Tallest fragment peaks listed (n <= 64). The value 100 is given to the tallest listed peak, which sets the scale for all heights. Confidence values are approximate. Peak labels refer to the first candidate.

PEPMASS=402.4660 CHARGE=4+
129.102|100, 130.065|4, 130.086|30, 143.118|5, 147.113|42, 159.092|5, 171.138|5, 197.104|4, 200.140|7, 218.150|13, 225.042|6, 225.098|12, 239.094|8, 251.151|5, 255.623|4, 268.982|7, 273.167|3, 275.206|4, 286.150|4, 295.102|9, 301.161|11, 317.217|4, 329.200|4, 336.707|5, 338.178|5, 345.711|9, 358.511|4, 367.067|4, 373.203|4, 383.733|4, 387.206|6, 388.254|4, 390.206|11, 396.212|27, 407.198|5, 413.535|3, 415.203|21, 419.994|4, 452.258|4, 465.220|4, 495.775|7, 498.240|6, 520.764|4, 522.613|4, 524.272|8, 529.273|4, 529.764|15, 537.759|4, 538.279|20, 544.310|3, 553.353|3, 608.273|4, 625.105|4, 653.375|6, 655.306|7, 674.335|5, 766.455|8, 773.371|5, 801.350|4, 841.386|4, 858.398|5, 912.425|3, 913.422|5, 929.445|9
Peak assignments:
129.102 y1-H2O
130.086 y1-NH3
147.113 y1
197.104 b2-NH3
200.140 y2-H2O
218.150 y2
273.167 a3
301.161 b3
317.217 y3
383.733 y7^2+
387.206 a4
388.254 y4
407.198 b11^3+
415.203 b4
452.258 y8^2+
495.775 y9^2+
498.240 b5-H2O
537.759 b10-NH3^2+
653.375 y6
766.455 y7
841.386 b8
Possible sequences:
1. RGSNTTSHLHQAVAK: confident, 99%
Calculated monoisotopic mass: 1605.8336 Da; Matched intensity: 52%; Species: Homo sapiens; Precursor neutral mass: 1605.835 Da

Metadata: Species listed for the study: Homo sapiens and Mus musculus. Peptides were produced with trypsin as the protease. Recorded on Q Exactive.